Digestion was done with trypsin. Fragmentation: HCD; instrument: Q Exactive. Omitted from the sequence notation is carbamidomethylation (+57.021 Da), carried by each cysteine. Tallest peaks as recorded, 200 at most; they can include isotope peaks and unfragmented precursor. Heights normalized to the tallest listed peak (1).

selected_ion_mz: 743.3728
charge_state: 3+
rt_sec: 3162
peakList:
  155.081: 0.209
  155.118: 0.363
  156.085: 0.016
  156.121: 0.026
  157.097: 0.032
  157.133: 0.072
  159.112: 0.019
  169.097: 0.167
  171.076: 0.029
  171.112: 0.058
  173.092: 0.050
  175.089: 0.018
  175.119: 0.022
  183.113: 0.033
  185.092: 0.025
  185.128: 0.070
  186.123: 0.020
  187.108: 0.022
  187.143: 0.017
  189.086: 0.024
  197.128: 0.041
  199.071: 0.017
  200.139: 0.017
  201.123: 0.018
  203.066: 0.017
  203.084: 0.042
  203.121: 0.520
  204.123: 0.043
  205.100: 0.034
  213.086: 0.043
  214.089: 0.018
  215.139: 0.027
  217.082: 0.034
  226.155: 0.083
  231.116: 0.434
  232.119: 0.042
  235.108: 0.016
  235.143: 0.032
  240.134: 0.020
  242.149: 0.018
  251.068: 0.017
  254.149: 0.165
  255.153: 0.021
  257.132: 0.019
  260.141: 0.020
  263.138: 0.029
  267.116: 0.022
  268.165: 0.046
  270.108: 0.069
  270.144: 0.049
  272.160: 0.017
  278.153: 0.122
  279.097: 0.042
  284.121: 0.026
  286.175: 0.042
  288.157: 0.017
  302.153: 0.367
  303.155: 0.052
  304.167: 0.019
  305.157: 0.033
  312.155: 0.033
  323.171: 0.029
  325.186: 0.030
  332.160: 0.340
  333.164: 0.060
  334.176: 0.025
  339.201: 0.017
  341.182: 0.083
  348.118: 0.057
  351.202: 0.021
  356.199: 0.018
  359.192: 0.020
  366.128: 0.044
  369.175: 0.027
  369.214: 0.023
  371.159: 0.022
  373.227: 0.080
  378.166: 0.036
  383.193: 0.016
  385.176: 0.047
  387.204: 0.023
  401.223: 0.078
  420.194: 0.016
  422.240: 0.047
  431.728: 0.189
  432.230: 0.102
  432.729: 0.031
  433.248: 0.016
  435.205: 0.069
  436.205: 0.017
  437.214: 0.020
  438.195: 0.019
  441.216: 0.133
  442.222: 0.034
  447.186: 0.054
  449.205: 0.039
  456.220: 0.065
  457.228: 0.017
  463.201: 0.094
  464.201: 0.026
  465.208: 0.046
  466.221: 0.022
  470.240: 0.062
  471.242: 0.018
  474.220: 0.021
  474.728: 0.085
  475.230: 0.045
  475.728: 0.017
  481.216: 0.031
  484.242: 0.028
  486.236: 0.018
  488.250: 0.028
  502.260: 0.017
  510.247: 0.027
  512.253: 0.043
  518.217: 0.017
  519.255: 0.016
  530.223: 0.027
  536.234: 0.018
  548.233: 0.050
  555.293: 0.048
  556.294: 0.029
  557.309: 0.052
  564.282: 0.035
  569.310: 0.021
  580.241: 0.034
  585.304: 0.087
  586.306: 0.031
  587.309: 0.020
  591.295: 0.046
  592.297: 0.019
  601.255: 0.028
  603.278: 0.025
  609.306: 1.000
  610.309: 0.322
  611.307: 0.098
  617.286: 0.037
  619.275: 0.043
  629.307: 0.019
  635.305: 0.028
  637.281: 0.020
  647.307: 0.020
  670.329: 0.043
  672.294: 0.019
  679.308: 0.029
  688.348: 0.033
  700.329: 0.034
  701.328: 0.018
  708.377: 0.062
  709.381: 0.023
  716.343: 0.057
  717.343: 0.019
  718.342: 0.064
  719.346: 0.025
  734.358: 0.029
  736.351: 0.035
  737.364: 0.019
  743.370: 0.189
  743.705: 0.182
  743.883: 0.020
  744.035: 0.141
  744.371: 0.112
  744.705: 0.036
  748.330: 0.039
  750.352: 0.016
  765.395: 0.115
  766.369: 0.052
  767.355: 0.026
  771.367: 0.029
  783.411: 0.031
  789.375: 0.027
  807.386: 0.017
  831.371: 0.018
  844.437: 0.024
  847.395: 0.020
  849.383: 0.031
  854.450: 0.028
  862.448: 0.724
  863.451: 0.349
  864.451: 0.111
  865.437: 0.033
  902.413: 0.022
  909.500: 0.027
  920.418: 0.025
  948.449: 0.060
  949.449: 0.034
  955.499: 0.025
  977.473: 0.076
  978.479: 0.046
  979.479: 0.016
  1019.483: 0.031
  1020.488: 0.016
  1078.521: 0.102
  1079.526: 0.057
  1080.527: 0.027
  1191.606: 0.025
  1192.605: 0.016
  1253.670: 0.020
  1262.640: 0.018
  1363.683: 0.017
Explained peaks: 278.153 -> y2 +MK, 441.216 -> y3 +Y, 512.253 -> y4 +A, 609.306 -> y5 +P, 305.157 -> y5^2, 708.377 -> y6 +V, 765.395 -> y7 +G, 862.448 -> y8 +P, 431.728 -> y8^2, 977.473 -> y9 +D, 1078.521 -> y10 +T, 1191.606 -> y11 +I, 1262.640 -> y12 +A, 1363.683 -> y13 +T, 231.116 -> b2 +VM, 302.153 -> b3 +A, 401.223 -> b4 +V, 564.282 -> b5 +Y, 679.308 -> b6 +D, 260.141 -> y2-H2O, 748.330 -> b7-H2O, 847.395 -> b8-H2O, 948.449 -> b9-H2O, 1019.483 -> b10-H2O, 203.121 -> a2, 373.227 -> a4, 737.364 -> precursor-H2O^3, 743.370 -> precursor^3, 155.081 -> internal-PG, 157.097 -> internal-GV, 157.133 -> internal-AI-CO, 159.112 -> internal-SV-CO, 169.097 -> internal-PA, 171.112 -> internal-AV, 173.092 -> internal-TA, 175.089 -> internal-MA-CO, 183.113 -> internal-VT-H2O, 185.092 -> internal-DP-CO, 185.128 -> internal-AI, 187.108 -> internal-SV, 187.143 -> internal-IT-CO, 189.086 -> internal-TD-CO, 197.128 -> internal-VP, 199.071 -> internal-TD-H2O, 201.123 -> internal-VT, 203.066 -> internal-DS, 203.084 -> internal-MA, 213.086 -> internal-DP, 215.139 -> internal-IT, 217.082 -> internal-TD, 235.108 -> internal-AY, 235.143 -> internal-VY-CO, 254.149 -> internal-PGV, 263.138 -> internal-VY, 268.165 -> internal-VPA, 270.108 -> internal-DPG, 270.144 -> internal-SVT-H2O, 272.160 -> internal-VTA, 279.097 -> internal-YD, 286.175 -> internal-TAI, 288.157 -> internal-SVT, 325.186 -> internal-GVPA, 332.160 -> internal-PAY, 334.176 -> internal-AVY, 348.118 -> internal-YDS-H2O, 351.202 -> internal-PGVP, 359.192 -> internal-SVTA, 366.128 -> internal-YDS, 369.175 -> internal-DPGV, 371.159 -> internal-TDPG, 378.166 -> internal-VYD, 422.240 -> internal-PGVPA, 449.205 -> internal-AVYD, 463.201 -> internal-PAYM, 585.304 -> internal-PGVPAY, 156.085 -> internal-PG M+1, 204.123 -> a2 M+1, 232.119 -> b2 M+1, 255.153 -> internal-PGV M+1, 303.155 -> b3 M+1, 333.164 -> internal-PAY M+1, 432.230 -> y8^2 M+1, 432.729 -> y8^2 M+2, 442.222 -> y3 M+1, 464.201 -> internal-PAYM M+1, 586.306 -> internal-PGVPAY M+1, 587.309 -> internal-PGVPAY M+2, 610.309 -> y5 M+1, 611.307 -> y5 M+2, 709.381 -> y6 M+1, 743.705 -> precursor^3 M+1, 744.035 -> precursor^3 M+2, 744.371 -> precursor^3 M+3, 863.451 -> y8 M+1, 864.451 -> y8 M+2, 949.449 -> b9-H2O M+1, 978.479 -> y9 M+1, 979.479 -> y9 M+2, 1020.488 -> b10-H2O M+1, 1079.526 -> y10 M+1, 1080.527 -> y10 M+2, 1192.605 -> y11 M+1
Peptide matches:
1) VMAVYDSVTAITDPGVPAYMK (prob. 0.99)
Modified residues: none
Calculated monoisotopic mass: 2227.0905 Da
Precursor error: +2.7 ppm
Bonds covered: 17 of 20
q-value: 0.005
Residues the ladder does not order: V1-M2, S7-V8, M20-K21